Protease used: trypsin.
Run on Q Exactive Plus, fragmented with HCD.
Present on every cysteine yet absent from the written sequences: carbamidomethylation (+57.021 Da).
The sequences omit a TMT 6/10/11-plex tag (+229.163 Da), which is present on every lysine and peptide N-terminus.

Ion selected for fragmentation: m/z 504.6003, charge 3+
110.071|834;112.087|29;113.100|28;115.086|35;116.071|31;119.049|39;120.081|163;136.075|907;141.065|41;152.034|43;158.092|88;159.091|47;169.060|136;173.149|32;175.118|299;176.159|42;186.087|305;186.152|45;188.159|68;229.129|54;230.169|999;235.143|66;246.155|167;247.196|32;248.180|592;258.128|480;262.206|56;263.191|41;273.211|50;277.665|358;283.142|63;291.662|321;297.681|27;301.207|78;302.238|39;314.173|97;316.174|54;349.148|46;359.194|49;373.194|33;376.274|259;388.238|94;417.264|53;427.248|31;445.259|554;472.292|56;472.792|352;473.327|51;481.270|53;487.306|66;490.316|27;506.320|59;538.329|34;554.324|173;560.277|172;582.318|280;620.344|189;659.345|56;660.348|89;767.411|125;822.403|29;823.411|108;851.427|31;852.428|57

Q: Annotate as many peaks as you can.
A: {"y1": 376.274, "y3": 620.344, "y4": 767.411, "b1": 301.207, "b2": 388.238, "b3": 445.259, "b4": 582.318, "b4²⁺": 291.662, "b5²⁺": 373.194, "y2-H2O": 487.306, "b3-H2O": 427.248, "a1": 273.211, "a3": 417.264, "a4": 554.324, "immonium H": 110.071, "immonium F": 120.081, "immonium Y": 136.075, "tag ion": 230.169}

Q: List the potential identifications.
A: ASGHYFDEK 0.99